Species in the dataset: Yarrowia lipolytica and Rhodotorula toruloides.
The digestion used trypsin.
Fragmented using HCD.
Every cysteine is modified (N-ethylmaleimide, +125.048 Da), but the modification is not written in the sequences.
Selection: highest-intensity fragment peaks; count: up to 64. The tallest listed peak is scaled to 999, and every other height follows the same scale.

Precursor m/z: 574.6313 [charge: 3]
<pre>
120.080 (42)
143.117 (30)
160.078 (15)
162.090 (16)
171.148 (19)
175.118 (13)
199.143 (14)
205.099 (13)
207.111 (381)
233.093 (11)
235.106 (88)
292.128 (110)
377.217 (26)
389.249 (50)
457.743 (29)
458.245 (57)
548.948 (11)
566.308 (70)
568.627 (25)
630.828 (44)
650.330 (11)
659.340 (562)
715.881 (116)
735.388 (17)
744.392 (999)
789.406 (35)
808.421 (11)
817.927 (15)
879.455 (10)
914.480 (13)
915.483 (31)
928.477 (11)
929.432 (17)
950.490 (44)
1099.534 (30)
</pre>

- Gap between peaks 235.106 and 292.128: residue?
  Gap of 57.022 observed, consistent with residue mass 57.021 for glycine (G).

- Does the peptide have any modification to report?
  The answer is yes: deamidation on Q6.

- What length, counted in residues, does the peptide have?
  A total of 16 residues.

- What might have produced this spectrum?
  SFGIGQ[Deamidated]SVRPTSDLTR (99%)

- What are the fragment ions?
  y1	175.118
y3	389.249
y7	789.406
y10(2+)	566.308
y11(2+)	630.828
y12(2+)	659.340
y13(2+)	715.881
y14(2+)	744.392
y15(2+)	817.927
b2	235.106
b3	292.128
y8-17	928.477
y12-18(2+)	650.330
y14-18(2+)	735.388
a2	207.111
parent-18(3+)	568.627
imm F	120.080

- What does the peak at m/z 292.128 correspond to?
  Ion b3 is the peak at m/z 292.128: the first 3 residues (SFG), charge 1+.

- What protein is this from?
  60S ribosomal protein L8 (RHTO0S_09e06436g, A0A061B9L5, Rhodotorula toruloides), residues 31 to 46 (shared; other genes: 1).